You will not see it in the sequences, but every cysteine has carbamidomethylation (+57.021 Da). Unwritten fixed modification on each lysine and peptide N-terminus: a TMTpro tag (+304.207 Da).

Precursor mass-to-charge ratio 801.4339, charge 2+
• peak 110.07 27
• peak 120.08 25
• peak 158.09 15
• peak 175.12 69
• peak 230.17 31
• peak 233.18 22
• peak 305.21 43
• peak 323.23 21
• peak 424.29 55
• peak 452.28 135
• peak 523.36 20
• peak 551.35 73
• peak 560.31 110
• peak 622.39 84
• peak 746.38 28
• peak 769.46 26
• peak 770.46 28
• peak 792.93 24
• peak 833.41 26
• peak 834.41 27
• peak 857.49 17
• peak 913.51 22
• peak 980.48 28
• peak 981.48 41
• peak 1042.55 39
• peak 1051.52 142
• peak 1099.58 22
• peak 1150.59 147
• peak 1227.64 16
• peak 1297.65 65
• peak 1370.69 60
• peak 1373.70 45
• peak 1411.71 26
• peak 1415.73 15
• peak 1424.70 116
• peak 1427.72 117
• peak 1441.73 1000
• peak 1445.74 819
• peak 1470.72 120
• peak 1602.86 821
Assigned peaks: 175.12 is y_1 +R, 560.31 is y_5, 746.38 is y_7 +GE, 833.41 is y_8 +S, 980.48 is y_9 +F, 1051.52 is y_10 +A, 1150.59 is y_11 +V, 452.28 is b_1 +F, 551.35 is b_2 +V, 622.39 is b_3 +A, 769.46 is b_4 +F, 913.51 is b_6 +SG, 1042.55 is b_7 +E, 1099.58 is b_8 +G, 1227.64 is b_9 +Q, 158.09 is y_1-NH3, 424.29 is a_1, 523.36 is a_2, 120.08 is immonium F, 305.21 is intact tag, 834.41 is y_8+i
Possible sequences:
- FVAFSGEGQSLR, 0.99
Mods: only the fixed ones
Theoretical neutral mass: 1600.8534 Da
Bond coverage: 10 of 11
Protein: Ubiquitin recognition factor in ER-associated degradation protein 1 (Ufd1, Q9ES53)
Location: 290-301
Measured neutral mass: 1600.853 Da
Order taken from the database: S10-L11

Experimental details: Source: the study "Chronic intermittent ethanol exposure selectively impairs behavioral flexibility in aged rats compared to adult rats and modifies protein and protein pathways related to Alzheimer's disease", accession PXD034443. The analysed material came from Rattus norvegicus. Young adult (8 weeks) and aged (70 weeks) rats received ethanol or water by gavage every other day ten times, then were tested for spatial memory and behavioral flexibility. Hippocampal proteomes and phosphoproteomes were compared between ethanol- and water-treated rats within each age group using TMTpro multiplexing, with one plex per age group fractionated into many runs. Recorded for this sample: material: hippocampus; time: aged (70 weeks old at start); tmt mix: ethanol gavage and water gavage rats; fraction: 10. Proteins were cut into peptides with trypsin. Instrument = Q Exactive HF.